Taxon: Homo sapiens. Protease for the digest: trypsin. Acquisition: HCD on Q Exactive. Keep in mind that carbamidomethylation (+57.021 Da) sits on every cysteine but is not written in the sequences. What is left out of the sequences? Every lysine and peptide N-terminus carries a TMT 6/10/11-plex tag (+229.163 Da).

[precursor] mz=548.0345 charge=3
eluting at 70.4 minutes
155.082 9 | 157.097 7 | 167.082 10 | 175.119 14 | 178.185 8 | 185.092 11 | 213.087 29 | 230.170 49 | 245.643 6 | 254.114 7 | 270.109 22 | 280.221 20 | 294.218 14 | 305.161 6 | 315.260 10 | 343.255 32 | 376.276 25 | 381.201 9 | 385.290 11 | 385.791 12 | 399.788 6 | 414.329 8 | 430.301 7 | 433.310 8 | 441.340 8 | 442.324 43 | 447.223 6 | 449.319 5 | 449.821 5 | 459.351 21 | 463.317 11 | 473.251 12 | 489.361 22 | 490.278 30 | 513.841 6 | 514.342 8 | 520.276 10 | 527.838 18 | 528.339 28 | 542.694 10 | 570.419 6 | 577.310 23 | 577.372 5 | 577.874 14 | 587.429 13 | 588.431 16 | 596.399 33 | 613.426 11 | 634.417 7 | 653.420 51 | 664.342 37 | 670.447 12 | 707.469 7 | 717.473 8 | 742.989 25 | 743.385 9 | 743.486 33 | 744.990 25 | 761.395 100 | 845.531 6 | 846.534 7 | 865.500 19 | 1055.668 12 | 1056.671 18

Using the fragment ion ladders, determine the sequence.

The neutral mass is 1641.082 Da for the 3+ precursor at m/z 548.0345.

y ions: C-terminus first, starting mass water plus a proton (19.018):
y1 376.276: +357.258 = K(+229.16)
y2 489.361: +113.085 = L/I
y3 588.431: +99.070 = V
y4 717.473: +129.042 = E
y5 845.531: +128.058 = Q
y7 1055.668: +210.137 = perhaps L/I + P (order unknown)
What is left from the last y ion to MH+: 586.42 = K(+229.16) with the terminal +229.16

Sequence with mass gaps: K(210.137 Da)QEVLK. Mass does not tell L from I, so L stands for either.

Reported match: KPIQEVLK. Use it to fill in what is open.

PI accounts for the 210.137 gap (calc. 210.137).
Peptide mass: 1641.080 Da (calculated).

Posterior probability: 99%
Annotated peaks: 376.276 is y1, 489.361 is y2, 588.431 is y3, 717.473 is y4, 845.531 is y5, 1055.668 is y7, 528.339 is y7²⁺, 587.429 is b1, 294.218 is b1²⁺, 463.317 is b4²⁺, 527.838 is b5²⁺, 577.372 is b6²⁺, 570.419 is y3-H2O, 230.170 is intact tag